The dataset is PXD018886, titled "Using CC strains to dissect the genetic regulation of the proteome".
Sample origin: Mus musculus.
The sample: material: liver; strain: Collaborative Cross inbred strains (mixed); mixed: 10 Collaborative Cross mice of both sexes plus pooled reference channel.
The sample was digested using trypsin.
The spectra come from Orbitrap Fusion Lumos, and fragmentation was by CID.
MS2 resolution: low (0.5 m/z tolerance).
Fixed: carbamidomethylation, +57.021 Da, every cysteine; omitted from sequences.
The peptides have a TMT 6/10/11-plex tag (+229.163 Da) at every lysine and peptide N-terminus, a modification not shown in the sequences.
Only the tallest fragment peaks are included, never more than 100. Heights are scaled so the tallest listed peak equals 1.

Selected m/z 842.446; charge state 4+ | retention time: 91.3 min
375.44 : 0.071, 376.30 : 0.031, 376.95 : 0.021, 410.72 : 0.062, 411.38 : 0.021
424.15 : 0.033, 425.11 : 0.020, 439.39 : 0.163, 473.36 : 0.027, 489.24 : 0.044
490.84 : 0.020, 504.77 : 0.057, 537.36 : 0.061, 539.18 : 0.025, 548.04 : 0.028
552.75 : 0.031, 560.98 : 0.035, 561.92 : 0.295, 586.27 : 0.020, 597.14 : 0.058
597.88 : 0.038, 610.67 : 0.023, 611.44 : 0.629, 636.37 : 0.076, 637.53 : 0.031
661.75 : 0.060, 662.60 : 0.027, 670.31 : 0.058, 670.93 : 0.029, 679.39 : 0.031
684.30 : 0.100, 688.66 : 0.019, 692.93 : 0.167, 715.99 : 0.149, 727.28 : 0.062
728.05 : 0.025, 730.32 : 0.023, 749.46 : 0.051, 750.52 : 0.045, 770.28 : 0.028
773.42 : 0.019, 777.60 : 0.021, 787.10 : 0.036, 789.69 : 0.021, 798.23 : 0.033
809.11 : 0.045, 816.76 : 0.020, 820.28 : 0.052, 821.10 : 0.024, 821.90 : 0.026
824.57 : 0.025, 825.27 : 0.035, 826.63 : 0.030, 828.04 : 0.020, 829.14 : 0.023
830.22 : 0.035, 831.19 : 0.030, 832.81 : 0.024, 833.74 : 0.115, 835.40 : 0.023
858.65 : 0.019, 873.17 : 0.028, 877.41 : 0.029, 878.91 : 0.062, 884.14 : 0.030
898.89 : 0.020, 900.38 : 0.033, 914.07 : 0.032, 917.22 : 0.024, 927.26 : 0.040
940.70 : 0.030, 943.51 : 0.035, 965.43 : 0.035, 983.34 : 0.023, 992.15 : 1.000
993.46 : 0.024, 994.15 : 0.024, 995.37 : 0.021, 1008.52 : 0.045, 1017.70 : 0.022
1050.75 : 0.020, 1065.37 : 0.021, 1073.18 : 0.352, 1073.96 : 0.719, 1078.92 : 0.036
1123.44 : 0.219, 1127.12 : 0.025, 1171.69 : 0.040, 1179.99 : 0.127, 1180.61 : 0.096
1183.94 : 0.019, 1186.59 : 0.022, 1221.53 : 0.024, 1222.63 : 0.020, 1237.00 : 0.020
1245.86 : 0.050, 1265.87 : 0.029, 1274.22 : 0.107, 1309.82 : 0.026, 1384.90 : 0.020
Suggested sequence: GHIVLAGMNVYPSEFENIKEEYNVR
Confidence: near certain
Other candidates: none found
Modified residues: only the fixed ones
Calculated mass: 3365.7484 Da
Share of listed intensity explained: 56%
Organism: Mus musculus
Fragment ions: y14++ (992.15); y15++ (1073.96); y15+++ (715.99); y16++ (1123.44); y17++ (1179.99); y19++ (1274.22); b2 (424.15); b3 (537.36); b4 (636.37); b5 (749.46); b7 (877.41); b7++ (439.39); b8 (1008.52); b9++ (561.92); b10 (1221.53); b10++ (611.44); b11++ (692.93); b4 iso1 (637.53); b10 iso1 (1222.63)